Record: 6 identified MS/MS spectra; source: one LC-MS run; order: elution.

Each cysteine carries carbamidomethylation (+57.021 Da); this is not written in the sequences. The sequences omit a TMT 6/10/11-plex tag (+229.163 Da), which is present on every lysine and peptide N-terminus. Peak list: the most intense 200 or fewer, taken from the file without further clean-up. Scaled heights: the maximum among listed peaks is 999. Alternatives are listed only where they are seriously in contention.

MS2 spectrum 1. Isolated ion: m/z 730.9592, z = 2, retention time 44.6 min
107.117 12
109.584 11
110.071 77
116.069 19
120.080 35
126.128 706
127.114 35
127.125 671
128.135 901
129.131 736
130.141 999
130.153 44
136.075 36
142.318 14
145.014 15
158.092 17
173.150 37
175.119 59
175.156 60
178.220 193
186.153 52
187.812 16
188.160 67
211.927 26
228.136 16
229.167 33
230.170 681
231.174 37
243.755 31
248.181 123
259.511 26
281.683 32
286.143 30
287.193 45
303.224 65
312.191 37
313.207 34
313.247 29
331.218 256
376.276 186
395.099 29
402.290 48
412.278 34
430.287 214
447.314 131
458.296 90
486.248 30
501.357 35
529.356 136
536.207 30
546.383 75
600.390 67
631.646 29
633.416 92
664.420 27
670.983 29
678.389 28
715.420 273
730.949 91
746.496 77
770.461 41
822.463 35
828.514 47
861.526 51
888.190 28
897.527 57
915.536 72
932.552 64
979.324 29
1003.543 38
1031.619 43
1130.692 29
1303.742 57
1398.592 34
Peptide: TVVADISVAK
Reliability: 99%
Modifications: only the fixed ones
Monoisotopic mass: 1459.9016 Da
Protein's organism: Mus musculus
Observed mass: 1459.904 Da
Cleavage: one end was not made by the enzyme
Order not fixed by the main ion series: none
Peak annotations: y1 +K at 376.276; y2 +A at 447.314; y3 +V at 546.383; y4 +S at 633.416; y5 +I at 746.496; y6 +D at 861.526; y7 +A at 932.552; y8 +V at 1031.619; y9 +V at 1130.692; b1 +T at 331.218; b2 +V at 430.287; b3 +V at 529.356; b4 +A at 600.390; b5 +D at 715.420; b6 +I at 828.514; b7 +S at 915.536; b2-18 at 412.278; b7-18 at 897.527; a1 at 303.224; a2 at 402.290; a3 at 501.357; internal VAD at 286.143; intact tag at 230.170; tag reporter at 126.128; tag reporter at 127.125; tag reporter at 128.135; tag reporter at 129.131; tag reporter at 130.141; intact tag M+1 at 231.174

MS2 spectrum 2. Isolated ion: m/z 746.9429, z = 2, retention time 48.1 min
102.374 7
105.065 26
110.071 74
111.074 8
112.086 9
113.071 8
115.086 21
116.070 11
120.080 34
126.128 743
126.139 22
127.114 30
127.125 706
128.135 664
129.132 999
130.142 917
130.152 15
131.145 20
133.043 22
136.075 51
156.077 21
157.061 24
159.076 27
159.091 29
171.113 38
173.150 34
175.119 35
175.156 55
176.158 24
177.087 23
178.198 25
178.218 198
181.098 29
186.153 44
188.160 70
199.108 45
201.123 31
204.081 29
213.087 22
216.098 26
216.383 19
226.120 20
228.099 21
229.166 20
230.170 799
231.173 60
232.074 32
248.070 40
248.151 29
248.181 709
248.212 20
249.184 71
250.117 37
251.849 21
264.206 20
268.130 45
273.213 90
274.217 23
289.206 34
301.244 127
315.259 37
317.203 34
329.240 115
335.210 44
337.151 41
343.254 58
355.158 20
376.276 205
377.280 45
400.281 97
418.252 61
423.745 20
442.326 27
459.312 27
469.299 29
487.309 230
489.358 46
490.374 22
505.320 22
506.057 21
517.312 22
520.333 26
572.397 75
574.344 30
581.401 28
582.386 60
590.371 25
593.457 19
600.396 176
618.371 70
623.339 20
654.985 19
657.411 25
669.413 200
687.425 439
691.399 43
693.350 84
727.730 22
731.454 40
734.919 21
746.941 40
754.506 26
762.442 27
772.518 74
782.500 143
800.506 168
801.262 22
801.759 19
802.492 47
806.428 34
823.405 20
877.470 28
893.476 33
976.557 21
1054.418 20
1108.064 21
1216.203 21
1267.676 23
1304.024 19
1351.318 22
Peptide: STVTLAWEK
Reliability: 90%
Modifications: only the fixed ones
Monoisotopic mass: 1491.8703 Da
Protein's organism: Mus musculus
Observed mass: 1491.871 Da
Order not fixed by the main ion series: V3-T4
Peak annotations: y1 +K at 376.276; y2 +E at 505.320; y3 +W at 691.399; y4 +A at 762.442; b1 +S at 317.203; b2 +T at 418.252; b4 +VT at 618.371; b5 +L at 731.454; b6 +A at 802.492; y2-18 at 487.309; a1 at 289.206; a4 at 590.371; parent^2+ at 746.941; imm. W at 159.091; intact tag at 230.170; tag reporter at 126.128; tag reporter at 127.125; tag reporter at 128.135; tag reporter at 129.132; tag reporter at 130.142; tag reporter at 131.145; intact tag M+1 at 231.173; y1 M+1 at 377.280

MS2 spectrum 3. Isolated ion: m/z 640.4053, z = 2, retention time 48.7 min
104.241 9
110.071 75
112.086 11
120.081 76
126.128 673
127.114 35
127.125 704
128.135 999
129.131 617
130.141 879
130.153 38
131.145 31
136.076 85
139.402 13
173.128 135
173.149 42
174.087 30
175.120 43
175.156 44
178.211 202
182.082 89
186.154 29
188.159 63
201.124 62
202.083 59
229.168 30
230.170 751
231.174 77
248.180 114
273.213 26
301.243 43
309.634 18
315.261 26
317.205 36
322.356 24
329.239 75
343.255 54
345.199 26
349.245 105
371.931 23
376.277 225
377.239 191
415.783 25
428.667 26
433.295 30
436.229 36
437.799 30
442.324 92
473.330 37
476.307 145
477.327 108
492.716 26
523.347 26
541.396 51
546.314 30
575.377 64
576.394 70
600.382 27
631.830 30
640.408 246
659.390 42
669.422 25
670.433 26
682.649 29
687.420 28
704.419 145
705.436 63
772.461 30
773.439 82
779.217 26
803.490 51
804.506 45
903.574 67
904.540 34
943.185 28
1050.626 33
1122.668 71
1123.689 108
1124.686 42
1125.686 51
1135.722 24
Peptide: FVVEVTK
Reliability: 99%
Modifications: only the fixed ones
Monoisotopic mass: 1278.7953 Da
Protein's organism: Mus musculus
Observed mass: 1278.796 Da
Cleavage: one end was not made by the enzyme
Order not fixed by the main ion series: none
Peak annotations: y1 +K at 376.277; y2 +T at 477.327; y3 +V at 576.394; y4 +E at 705.436; y5 +V at 804.506; y6 +V at 903.574; b1 +F at 377.239; b2 +V at 476.307; b3 +V at 575.377; b4 +E at 704.419; b5 +V at 803.490; b6 +T at 904.540; y4-18 at 687.420; a1 at 349.245; parent^2+ at 640.408; imm. F at 120.081; intact tag at 230.170; tag reporter at 126.128; tag reporter at 127.125; tag reporter at 128.135; tag reporter at 129.131; tag reporter at 130.141; tag reporter at 131.145; intact tag M+1 at 231.174

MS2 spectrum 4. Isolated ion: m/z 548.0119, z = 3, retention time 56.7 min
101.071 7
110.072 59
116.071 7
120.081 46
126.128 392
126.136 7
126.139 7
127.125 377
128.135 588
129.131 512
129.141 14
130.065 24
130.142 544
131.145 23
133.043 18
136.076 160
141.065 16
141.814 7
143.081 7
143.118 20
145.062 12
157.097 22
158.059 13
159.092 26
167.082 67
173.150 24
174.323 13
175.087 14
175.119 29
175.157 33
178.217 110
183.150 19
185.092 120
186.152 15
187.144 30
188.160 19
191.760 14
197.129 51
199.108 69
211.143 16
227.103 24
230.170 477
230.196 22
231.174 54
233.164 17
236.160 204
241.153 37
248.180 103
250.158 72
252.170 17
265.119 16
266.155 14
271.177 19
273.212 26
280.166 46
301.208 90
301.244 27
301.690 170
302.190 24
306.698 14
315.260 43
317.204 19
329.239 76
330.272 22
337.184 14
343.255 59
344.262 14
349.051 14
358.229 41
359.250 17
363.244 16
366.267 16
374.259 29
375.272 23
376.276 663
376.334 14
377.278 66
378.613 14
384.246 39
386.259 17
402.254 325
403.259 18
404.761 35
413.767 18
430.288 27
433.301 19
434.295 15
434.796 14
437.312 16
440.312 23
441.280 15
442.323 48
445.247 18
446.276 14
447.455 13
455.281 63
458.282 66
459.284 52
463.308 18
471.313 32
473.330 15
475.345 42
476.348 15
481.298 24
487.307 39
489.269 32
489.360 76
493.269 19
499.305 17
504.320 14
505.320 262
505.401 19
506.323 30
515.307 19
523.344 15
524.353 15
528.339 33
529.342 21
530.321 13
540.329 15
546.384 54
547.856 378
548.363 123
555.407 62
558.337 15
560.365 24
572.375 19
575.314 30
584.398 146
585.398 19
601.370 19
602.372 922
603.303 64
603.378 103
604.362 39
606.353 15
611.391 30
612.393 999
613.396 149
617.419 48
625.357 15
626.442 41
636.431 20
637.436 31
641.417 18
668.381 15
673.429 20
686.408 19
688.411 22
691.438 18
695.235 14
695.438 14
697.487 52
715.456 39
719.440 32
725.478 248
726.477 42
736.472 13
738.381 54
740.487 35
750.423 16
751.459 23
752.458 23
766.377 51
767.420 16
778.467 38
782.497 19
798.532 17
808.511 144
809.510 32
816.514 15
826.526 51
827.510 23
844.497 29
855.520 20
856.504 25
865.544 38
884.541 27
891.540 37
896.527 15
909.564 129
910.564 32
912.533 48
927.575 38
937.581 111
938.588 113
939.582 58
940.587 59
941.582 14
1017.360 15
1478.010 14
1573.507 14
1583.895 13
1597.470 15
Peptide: ATPLLTTLPEK
Reliability: 99%
Modifications: only the fixed ones
Monoisotopic mass: 1641.0119 Da
Protein's organism: Mus musculus
Observed mass: 1641.014 Da
Cleavage: one end was not made by the enzyme
Order not fixed by the main ion series: none
Peak annotations: y1 +K at 376.276; y2 +E at 505.320; y3 +P at 602.372; y3^2+ at 301.690; y4 +L at 715.456; y4^2+ at 358.229; b1 +A at 301.208; b2 +T at 402.254; b3 +P at 499.305; b4 +L at 612.393; b5 +L at 725.478; b6 +T at 826.526; b7 +T at 927.575; y1-17 at 359.250; y2-18 at 487.307; b2-18 at 384.246; b3-18 at 481.298; b6-18 at 808.511; b7-18 at 909.564; a1 at 273.212; a2 at 374.259; a3 at 471.313; a4 at 584.398; a5 at 697.487; a6 at 798.532; internal PL-28 at 183.150; internal TP at 199.108; internal PL at 211.143; internal PE at 227.103; intact tag at 230.170; tag reporter at 126.128; tag reporter at 126.136; tag reporter at 127.125; tag reporter at 128.135; tag reporter at 129.131; tag reporter at 129.141; tag reporter at 130.142; tag reporter at 131.145; intact tag M+1 at 231.174; y3^2+ M+1 at 302.190; y1 M+1 at 377.278; b2 M+1 at 403.259; y2 M+1 at 506.323; a4 M+1 at 585.398; y3 M+1 at 603.378; b4 M+1 at 613.396; b5 M+1 at 726.477; b6-18 M+1 at 809.510; b7-18 M+1 at 910.564

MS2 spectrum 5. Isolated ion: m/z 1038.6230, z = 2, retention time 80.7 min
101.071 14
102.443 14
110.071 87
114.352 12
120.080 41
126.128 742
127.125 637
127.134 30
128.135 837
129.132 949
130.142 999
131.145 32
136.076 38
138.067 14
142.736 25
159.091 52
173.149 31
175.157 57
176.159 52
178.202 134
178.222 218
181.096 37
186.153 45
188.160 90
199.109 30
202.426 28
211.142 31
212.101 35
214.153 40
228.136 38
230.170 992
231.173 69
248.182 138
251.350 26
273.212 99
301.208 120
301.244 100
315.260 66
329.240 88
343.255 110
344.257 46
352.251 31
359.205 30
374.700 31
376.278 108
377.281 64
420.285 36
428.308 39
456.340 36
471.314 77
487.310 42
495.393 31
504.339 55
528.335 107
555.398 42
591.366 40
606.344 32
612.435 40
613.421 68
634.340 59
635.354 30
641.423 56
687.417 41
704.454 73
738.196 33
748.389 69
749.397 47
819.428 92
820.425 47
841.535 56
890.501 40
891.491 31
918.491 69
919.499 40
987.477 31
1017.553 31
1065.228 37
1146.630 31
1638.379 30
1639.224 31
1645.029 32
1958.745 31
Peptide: AFGENAVVQLISLQK isolated at M+1
Reliability: 98%
Modifications: only the fixed ones
Monoisotopic mass: 2074.2192 Da
Protein's organism: Mus musculus
Observed mass: 2075.231 Da (M+1 peak)
Order not fixed by the main ion series: F2-E4, Q9-I11, S12-L13
Peak annotations: y1 +K at 376.278; y2 +Q at 504.339; y4 +SL at 704.454; b1 +A at 301.208; b4 +FGE at 634.340; b5 +N at 748.389; b6 +A at 819.428; b7 +V at 918.491; b8 +V at 1017.553; y2-17 at 487.310; y4-17 at 687.417; a1 at 273.212; a2 at 420.285; a4 at 606.344; a7 at 890.501; imm. Q at 101.071; imm. F at 120.080; intact tag at 230.170; tag reporter at 126.128; tag reporter at 127.125; tag reporter at 127.134; tag reporter at 128.135; tag reporter at 129.132; tag reporter at 130.142; tag reporter at 131.145; intact tag M+1 at 231.173; b5 M+1 at 749.397; b6 M+1 at 820.425; b7 M+1 at 919.499

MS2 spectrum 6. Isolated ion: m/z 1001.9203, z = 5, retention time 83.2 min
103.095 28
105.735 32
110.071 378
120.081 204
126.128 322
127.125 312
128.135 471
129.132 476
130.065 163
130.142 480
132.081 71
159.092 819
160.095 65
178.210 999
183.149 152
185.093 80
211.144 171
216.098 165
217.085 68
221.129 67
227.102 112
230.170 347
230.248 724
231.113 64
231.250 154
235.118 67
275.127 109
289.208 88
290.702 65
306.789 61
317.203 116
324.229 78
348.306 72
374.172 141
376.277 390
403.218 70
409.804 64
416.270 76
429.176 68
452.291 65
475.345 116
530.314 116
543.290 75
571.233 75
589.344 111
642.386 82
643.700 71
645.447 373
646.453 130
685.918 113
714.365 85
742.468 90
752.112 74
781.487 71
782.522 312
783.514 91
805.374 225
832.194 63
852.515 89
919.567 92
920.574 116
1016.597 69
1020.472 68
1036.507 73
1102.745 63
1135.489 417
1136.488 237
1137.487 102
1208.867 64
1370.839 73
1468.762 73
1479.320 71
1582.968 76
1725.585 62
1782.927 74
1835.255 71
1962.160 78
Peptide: SVNCDSQDPTVSHPEFLNLWWDTFTTNVLPLLQHHGLVK isolated at M+2
Reliability: 85%
Modifications: only the fixed ones
Monoisotopic mass: 5002.5482 Da
Protein's organism: Mus musculus
Observed mass: 5004.565 Da (M+2 peak)
Order not fixed by the main ion series: C4-D5, S6-Q7, P9-V28, P30-Q33, G36-L37
Peak annotations: y1 +K at 376.277; y2 +V at 475.345; y4 +GL at 645.447; y6 +HH at 919.567; y10 at 1370.839; y10^2+ at 685.918; y11^2+ +L at 742.468; b1 +S at 317.203; b2 +V at 416.270; b3 +N at 530.314; b5 +CD at 805.374; b7 +SQ at 1020.472; b8 +D at 1135.489; y23-17^2+ at 1479.320; a1 at 289.208; internal LP-28 at 183.149; internal LP at 211.144; internal SQ at 216.098; internal PE at 227.102; internal HP at 235.118; internal HH at 275.127; internal LPL at 324.229; internal PEF at 374.172; internal PLLQH at 589.344; imm. H at 110.071; imm. F at 120.081; imm. W at 159.092; intact tag at 230.170; tag reporter at 126.128; tag reporter at 127.125; tag reporter at 128.135; tag reporter at 129.132; tag reporter at 130.142; imm. W M+1 at 160.095; y4 M+1 at 646.453; y6 M+1 at 920.574; b8 M+1 at 1136.488; b8 M+2 at 1137.487

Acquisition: Species sampled: Mus musculus. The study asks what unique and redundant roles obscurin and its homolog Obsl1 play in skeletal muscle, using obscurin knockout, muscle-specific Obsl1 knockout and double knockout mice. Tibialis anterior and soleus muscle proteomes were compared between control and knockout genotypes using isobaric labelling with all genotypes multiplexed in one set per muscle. The sample: run type: fraction series; material: soleus muscle. Proteins were digested with trypsin. Acquired on LTQ Orbitrap Elite with HCD.